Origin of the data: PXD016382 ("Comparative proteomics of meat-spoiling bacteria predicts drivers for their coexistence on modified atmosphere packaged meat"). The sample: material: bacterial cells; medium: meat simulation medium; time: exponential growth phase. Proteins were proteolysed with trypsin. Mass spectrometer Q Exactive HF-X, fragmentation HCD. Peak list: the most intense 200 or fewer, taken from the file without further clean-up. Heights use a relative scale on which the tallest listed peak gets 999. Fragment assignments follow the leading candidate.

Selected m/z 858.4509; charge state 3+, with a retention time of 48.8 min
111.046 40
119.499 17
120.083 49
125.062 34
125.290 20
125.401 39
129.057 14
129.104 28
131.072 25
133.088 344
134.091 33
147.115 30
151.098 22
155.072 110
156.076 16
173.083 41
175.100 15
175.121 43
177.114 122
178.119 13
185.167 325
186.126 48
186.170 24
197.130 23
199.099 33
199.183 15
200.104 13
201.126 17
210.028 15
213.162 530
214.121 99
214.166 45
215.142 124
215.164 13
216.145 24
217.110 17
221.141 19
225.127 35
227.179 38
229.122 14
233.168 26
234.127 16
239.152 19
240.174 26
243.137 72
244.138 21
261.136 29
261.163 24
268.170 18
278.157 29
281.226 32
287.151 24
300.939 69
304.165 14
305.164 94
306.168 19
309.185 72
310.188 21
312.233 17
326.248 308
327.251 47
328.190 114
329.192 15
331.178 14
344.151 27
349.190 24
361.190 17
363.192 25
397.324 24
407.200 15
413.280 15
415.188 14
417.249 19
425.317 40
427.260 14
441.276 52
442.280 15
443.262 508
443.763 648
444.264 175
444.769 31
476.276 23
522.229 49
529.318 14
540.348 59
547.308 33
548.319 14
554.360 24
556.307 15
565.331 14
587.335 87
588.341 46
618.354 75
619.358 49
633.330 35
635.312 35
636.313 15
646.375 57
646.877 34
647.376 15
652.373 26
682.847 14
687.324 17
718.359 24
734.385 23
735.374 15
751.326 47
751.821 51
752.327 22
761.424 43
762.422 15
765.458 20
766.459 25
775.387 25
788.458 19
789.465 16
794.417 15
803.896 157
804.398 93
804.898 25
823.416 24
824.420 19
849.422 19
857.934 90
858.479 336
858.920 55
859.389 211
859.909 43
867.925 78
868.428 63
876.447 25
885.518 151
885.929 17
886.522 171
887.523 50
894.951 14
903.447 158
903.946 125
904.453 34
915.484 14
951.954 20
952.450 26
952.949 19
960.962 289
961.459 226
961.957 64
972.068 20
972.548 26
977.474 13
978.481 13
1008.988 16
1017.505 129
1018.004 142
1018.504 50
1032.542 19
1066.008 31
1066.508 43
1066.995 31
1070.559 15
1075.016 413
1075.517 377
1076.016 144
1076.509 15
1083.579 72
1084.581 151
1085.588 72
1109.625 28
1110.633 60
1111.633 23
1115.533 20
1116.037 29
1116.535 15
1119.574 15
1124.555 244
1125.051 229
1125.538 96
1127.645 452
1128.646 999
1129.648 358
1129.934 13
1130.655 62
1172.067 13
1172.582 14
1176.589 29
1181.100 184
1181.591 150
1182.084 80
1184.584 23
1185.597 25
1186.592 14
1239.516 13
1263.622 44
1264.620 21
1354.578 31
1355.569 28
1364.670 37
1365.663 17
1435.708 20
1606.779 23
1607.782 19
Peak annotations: 175.121 y1; 304.165 y2; 417.249 y3; 633.330 y5; 761.424 y6; 876.447 y7; 1032.542 y9; 1119.574 y10; 1176.589 y11; 1263.622 y12; 1364.670 y13; 682.847 y13(2+); 1435.708 y14; 718.359 y14(2+); 775.387 y15(2+); 1606.779 y16; 803.896 y16(2+); 867.925 y17(2+); 903.447 y18(2+); 960.962 y19(2+); 1017.505 y20(2+); 1075.016 y21(2+); 1124.555 y22(2+); 1181.100 y23(2+); 213.162 b2; 326.248 b3; 425.317 b4; 540.348 b5; 951.954 y19-H2O(2+); 952.450 y19-NH3(2+); 1008.988 y20-NH3(2+); 1066.008 y21-H2O(2+); 1115.533 y22-H2O(2+); 185.167 a2; 397.324 a4; 328.190 internal LVD; 344.151 internal DID; 415.188 internal DIDA; 441.276 internal LLVD; 186.170 a2+i; 214.166 b2+i; 327.251 b3+i; 329.192 internal LVD+i; 442.280 internal LLVD+i; 762.422 y6+i; 804.398 y16(2+)+i; 804.898 y16(2+)+2i; 868.428 y17(2+)+i; 903.946 y18(2+)+i; 904.453 y18(2+)+2i; 952.949 y19-NH3(2+)+i; 961.459 y19(2+)+i; 961.957 y19(2+)+2i; 1018.004 y20(2+)+i; 1018.504 y20(2+)+2i; 1066.508 y21-H2O(2+)+i; 1075.517 y21(2+)+i; 1076.016 y21(2+)+2i; 1076.509 y21(2+)+3i; 1116.037 y22-H2O(2+)+i; 1116.535 y22-H2O(2+)+2i; 1125.051 y22(2+)+i; 1264.620 y12+i; 1365.663 y13+i; 1607.782 y16+i
Top hit: VLLVDIDAQGNATSGSGVDKSELER, 99%
Elemental formula: C107H181N31O42
Calculated monoisotopic mass: 2572.2980 Da
Precursor mass error: +12.7 ppm
Matched intensity: 39%
Bonds covered: 21 of 24
Taxon: Leuconostoc gelidum
Neutral mass: 2572.331 Da